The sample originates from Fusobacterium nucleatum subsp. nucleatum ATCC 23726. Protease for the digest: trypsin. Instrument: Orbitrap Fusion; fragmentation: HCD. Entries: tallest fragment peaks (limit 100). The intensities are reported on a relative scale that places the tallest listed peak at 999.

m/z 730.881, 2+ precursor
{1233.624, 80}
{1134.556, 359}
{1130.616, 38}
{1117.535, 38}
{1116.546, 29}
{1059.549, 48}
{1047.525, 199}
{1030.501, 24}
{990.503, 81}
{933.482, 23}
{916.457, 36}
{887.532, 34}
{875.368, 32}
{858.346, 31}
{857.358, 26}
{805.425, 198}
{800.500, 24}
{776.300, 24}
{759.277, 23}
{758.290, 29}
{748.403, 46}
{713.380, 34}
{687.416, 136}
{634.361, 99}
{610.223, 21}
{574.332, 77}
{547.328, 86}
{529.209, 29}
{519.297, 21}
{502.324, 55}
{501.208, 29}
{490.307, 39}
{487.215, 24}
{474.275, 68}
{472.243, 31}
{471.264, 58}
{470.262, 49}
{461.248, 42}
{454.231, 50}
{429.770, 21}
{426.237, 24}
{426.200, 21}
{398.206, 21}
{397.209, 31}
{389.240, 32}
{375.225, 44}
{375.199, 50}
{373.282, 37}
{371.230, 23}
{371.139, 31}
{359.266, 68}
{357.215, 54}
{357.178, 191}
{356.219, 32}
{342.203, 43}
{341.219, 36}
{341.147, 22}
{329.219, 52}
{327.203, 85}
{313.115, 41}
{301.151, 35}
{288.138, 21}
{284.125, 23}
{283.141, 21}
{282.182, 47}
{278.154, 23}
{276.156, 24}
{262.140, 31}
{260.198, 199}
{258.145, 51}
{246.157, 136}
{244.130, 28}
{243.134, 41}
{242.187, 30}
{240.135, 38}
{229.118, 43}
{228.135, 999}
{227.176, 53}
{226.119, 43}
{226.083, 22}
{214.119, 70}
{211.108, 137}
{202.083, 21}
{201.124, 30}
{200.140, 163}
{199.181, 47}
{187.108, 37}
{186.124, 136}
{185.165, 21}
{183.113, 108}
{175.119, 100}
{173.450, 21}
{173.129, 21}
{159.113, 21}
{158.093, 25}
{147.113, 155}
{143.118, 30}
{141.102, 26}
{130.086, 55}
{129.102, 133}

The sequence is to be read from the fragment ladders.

The precursor, m/z 730.881 with charge state 2+, has neutral mass 1459.747 Da.

The y series goes from the C-terminus, and its starting value is water plus a proton (19.018):
y1 147.113: +128.095 = K
y2 260.198: +113.085 = L/I
y3 359.266: +99.068 = V
y4 490.307: +131.041 = M
y5 547.328: +57.021 = G
y6 634.361: +87.033 = S
y7 748.403: +114.042 = N
y8 805.425: +57.022 = G
y9 933.482: +128.057 = Q
y10 990.503: +57.021 = G
y11 1047.525: +57.022 = G
y12 1134.556: +87.031 = S
y13 1233.624: +99.068 = V
From: last y ion; to: whole peptide (MH+); difference: 227.13 = a gap, perhaps A + R, or L/I + N, or Q + V

The b-ion series, read from the N-terminus, with a start of 1.007 (one proton):
b2 228.135: +227.128 = a gap, perhaps A + R, or L/I + N, or Q + V
b3 327.203: +99.068 = V

What the steps support is [227.128 Da]VSGGQGNSGMVLK; they leave the rest open. L is written for L/I.

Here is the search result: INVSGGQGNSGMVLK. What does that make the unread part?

Gap 227.128 -> IN (227.127)
Total: 1459.745 Da calculated, 1459.747 Da from the precursor.

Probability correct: 99%
Explained peaks: y(1)-H2O (129.102), y(1)-NH3 (130.086), y(1) (147.113), int VS-CO (159.113), int NV-CO (186.124), int VS (187.108), a(2) (200.140), int NS (202.083), b(2)-NH3 (211.108), int NV (214.119), int VSG-H2O (226.119), b(2) (228.135), y(2)-H2O (242.187), int VSG (244.130), y(2) (260.198), int NVS-H2O (283.141), int GMV (288.138), int NVS (301.151), b(3) (327.203), y(3) (359.266), b(4)-NH3 (397.209), b(5)-NH3 (454.231), y(4) (490.307), y(5) (547.328), y(6) (634.361), y(7) (748.403), y(8) (805.425), y(9)-NH3 (916.457), y(9) (933.482), y(10) (990.503), y(11)-NH3 (1030.501), y(11) (1047.525), y(12)-H2O (1116.546), y(12)-NH3 (1117.535), y(12) (1134.556), y(13) (1233.624)